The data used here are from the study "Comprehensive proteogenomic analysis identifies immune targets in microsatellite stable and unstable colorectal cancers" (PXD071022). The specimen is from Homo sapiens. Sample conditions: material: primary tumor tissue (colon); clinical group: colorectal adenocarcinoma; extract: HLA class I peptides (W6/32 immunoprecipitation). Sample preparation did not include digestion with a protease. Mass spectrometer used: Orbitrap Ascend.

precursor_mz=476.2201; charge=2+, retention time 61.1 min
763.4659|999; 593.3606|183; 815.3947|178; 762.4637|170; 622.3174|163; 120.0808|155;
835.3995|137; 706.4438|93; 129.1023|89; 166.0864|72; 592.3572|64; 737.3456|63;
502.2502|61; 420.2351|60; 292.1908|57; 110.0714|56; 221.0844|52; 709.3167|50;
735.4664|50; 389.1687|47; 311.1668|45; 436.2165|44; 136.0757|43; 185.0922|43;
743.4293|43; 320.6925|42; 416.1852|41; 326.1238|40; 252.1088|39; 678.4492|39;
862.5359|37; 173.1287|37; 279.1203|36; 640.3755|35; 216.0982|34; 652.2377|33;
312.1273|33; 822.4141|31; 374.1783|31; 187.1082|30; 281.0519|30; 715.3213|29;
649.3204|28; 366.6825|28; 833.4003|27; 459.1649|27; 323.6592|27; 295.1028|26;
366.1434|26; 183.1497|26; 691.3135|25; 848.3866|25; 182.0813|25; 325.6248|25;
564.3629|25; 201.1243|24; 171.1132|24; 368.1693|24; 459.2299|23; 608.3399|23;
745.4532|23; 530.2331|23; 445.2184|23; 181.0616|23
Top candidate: SHSAFGQAF
Conf.: good
Formula: C43H58N12O13
Theoretical neutral mass: 950.4246 Da
Bond coverage: 4 of 8
Neutral mass: 950.426 Da
Order taken from the database: S1-S3, A4-F5, G6-Q7
Annotation:
763.4659|999 (?); 593.3606|183 (?); 815.3947|178 (?); 762.4637|170 (?); 622.3174|163 (?); 120.0808|155 (immonium F);
835.3995|137 (?); 706.4438|93 (?); 129.1023|89 (?); 166.0864|72 (y1+); 592.3572|64 (?); 737.3456|63 (?);
502.2502|61 (?); 420.2351|60 (?); 292.1908|57 (?); 110.0714|56 (immonium H); 221.0844|52 (?); 709.3167|50 (y7-H2O+);
735.4664|50 (?); 389.1687|47 (?); 311.1668|45 (?); 436.2165|44 (?); 136.0757|43 (?); 185.0922|43 (?);
743.4293|43 (?); 320.6925|42 (?); 416.1852|41 (?); 326.1238|40 (?); 252.1088|39 (?); 678.4492|39 (?);
862.5359|37 (?); 173.1287|37 (?); 279.1203|36 (?); 640.3755|35 (?); 216.0982|34 (?); 652.2377|33 (?);
312.1273|33 (b3+); 822.4141|31 (?); 374.1783|31 (?); 187.1082|30 (?); 281.0519|30 (?); 715.3213|29 (b7+);
649.3204|28 (?); 366.6825|28 (?); 833.4003|27 (?); 459.1649|27 (?); 323.6592|27 (?); 295.1028|26 (?);
366.1434|26 (?); 183.1497|26 (?); 691.3135|25 (?); 848.3866|25 (?); 182.0813|25 (?); 325.6248|25 (?);
564.3629|25 (?); 201.1243|24 (?); 171.1132|24 (?); 368.1693|24 (?); 459.2299|23 (?); 608.3399|23 (?);
745.4532|23 (?); 530.2331|23 (b5+); 445.2184|23 (?); 181.0616|23 (?)